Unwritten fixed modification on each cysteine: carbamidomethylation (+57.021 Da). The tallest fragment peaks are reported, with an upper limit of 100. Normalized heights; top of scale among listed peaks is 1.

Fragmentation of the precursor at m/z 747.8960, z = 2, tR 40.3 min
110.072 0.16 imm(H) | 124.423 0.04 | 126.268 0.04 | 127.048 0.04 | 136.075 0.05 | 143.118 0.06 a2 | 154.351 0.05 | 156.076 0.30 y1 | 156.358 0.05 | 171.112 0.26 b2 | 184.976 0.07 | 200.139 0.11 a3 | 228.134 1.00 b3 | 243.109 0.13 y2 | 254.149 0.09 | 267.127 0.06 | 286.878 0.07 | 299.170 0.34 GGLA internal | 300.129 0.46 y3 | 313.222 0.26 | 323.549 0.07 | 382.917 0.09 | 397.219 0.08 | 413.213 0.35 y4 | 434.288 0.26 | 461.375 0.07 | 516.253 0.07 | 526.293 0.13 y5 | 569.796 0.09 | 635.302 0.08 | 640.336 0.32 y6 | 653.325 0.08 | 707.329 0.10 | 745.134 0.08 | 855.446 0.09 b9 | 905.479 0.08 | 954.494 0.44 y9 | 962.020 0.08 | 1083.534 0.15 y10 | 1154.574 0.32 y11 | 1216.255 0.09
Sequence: IGGLAESNINIIGSH (0.99)
PTMs: none; Molecular formula: C64H107N19O22; Explained intensity: 68%; Source protein: Transketolase-like protein 1 (TKTL1, P51854); Taxon: Homo sapiens; Measured neutral mass: 1493.777 Da

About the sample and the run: Sample source (organism): Homo sapiens. Fragmentation = HCD.